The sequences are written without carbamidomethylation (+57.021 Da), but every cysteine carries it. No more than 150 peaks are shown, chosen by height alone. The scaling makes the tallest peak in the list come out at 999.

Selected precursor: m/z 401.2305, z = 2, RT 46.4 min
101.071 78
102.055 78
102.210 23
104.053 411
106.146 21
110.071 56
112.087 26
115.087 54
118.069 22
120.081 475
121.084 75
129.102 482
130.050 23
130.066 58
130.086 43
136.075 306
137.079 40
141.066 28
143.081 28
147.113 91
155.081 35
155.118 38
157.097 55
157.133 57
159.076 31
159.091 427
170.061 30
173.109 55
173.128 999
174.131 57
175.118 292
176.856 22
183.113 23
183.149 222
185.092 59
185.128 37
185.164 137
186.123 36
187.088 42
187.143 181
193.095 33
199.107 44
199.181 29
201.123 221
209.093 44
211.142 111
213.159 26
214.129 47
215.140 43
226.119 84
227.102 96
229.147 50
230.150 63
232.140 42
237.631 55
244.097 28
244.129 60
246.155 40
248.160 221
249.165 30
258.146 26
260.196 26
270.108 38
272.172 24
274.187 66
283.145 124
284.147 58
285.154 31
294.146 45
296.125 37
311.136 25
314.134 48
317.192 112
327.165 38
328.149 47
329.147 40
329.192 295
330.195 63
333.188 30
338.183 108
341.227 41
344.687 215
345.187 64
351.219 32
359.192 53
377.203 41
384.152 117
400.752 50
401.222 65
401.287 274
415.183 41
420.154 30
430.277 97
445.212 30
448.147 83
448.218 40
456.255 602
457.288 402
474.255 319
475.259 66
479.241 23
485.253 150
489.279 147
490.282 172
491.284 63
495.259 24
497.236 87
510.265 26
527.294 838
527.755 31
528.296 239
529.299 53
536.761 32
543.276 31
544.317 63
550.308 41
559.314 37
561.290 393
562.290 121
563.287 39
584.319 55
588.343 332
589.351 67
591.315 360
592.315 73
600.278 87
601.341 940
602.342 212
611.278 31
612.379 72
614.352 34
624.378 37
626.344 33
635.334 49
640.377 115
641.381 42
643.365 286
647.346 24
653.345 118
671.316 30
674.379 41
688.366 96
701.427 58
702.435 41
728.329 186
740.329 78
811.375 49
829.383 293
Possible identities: {"SIGNLAAR": "very strong"}
PTMs: none
Elemental formula: C33H60N12O11
Calculated monoisotopic mass: 800.4505 Da
Measured neutral mass: 800.446 Da
Peak identities:
  112.087 imm. R-NH3
  173.128 a(2)
  174.131 a(2) iso1
  175.118 y(1)
  183.113 b(2)-H2O
  201.123 b(2)
  230.150 a(3)
  246.155 y(2)
  258.146 b(3)
  285.154 IGN internal
  317.192 y(3)
  430.277 y(4)
  527.294 y(5)-NH3
  528.296 y(5)-NH3 iso1
  529.299 y(5)-NH3 iso2
  544.317 y(5)
  584.319 y(6)-NH3
  601.341 y(6)
  602.342 y(6) iso1
Another precursor seems to contribute: RALDAISPETK (3+), giving y(1) 147.113, y(2) 248.160, b(3) 341.227, y(3) 377.203, b(4) 456.255, y(4) 474.255, y(5) 561.290, b(6) 640.377

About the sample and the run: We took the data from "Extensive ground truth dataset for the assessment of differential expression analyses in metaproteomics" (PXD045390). Protease used: trypsin. Data were collected with HCD fragmentation on Orbitrap Exploris 480.